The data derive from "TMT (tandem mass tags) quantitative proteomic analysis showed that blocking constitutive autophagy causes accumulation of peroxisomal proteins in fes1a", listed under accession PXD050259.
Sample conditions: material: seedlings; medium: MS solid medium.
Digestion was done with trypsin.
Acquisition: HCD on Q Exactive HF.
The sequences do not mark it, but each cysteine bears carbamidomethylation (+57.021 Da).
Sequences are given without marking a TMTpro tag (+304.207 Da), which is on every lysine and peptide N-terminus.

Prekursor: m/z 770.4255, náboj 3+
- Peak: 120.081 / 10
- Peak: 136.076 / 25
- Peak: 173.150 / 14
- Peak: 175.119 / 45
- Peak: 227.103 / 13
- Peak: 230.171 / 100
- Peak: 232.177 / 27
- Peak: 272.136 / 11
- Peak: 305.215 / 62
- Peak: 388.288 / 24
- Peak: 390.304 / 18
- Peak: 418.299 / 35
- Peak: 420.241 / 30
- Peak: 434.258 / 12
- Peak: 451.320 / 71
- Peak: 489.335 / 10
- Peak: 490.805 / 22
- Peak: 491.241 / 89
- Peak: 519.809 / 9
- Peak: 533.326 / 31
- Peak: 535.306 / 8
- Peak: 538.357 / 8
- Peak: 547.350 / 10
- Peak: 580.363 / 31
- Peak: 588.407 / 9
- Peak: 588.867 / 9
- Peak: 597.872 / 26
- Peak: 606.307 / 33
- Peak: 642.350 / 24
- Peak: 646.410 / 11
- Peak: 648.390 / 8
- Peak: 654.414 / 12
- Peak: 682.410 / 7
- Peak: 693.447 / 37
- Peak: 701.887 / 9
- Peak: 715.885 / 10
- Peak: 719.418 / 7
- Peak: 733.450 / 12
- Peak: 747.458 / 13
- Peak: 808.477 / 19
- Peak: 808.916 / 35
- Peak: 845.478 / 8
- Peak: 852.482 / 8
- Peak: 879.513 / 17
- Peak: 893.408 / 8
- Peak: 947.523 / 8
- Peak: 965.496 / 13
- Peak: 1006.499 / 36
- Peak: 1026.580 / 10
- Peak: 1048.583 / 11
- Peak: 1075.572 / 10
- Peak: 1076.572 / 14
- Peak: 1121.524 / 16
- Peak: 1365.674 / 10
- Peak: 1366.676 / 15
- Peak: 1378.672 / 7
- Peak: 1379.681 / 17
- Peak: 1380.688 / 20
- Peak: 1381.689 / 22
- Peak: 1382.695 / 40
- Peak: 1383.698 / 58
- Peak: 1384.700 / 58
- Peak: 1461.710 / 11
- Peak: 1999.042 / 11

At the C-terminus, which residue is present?
The residue is lysine (K).

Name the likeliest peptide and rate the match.
DADKMNFADIEK
Match confidence: 99%

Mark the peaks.
120.081 is Imm-F, 305.215 is intact tag, 420.241 is b1, 451.320 is y1, 519.809 is b4^2+, 580.363 is y2, 606.307 is b3, 642.350 is b6^2+, 693.447 is y3, 715.885 is b7^2+, 808.477 is y4, 808.916 is b9^2+, 852.482 is y9^2+, 879.513 is y5, 1026.580 is y6
Probably co-isolated: IDITVSDAMNR (2+, m/z 769.91): 175.119 is y1, 491.241 is y4, 533.326 is b2, 646.410 is b3, 747.458 is b4, 1006.499 is y9, 1048.583 is b7, 1121.524 is y10